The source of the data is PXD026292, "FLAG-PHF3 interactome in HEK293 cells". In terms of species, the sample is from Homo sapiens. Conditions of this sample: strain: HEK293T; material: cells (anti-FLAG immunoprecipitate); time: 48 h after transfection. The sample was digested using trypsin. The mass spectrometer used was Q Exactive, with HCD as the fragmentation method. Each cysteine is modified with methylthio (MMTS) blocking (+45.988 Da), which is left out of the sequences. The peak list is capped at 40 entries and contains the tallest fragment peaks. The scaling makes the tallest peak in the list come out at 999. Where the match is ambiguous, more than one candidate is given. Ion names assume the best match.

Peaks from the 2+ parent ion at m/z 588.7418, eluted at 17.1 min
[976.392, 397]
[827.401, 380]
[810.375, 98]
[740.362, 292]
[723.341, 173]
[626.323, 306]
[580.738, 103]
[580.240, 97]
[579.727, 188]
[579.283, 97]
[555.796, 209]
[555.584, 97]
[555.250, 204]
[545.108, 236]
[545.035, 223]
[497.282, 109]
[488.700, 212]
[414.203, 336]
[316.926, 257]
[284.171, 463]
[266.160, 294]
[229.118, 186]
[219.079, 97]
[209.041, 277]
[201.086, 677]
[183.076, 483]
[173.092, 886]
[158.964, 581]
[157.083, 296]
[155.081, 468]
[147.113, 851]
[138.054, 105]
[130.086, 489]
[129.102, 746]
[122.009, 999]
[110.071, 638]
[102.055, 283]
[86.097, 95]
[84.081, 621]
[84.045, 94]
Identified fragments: 147.113 -> y1; 284.171 -> y2; 497.282 -> y4; 626.323 -> y5; 740.362 -> y6; 827.401 -> y7; 414.203 -> y7²⁺; 976.392 -> y8; 488.700 -> y8²⁺; 201.086 -> b2; 129.102 -> y1-H2O; 130.086 -> y1-NH3; 266.160 -> y2-H2O; 723.341 -> y6-NH3; 810.375 -> y7-NH3; 183.076 -> b2-H2O; 102.055 -> a1; 173.092 -> a2; 84.045 -> immonium E-H2O; 84.081 -> immonium K-NH3; 110.071 -> immonium H
Proposed peptide: EACSNENVHK
Confidence: secure
Elemental formula: C45H73N15O18S2; Monoisotopic mass: 1175.4699 Da; Mass error: -0.8 ppm; Species: Homo sapiens; Residues whose order the peaks leave open: E1-A2, N7-V8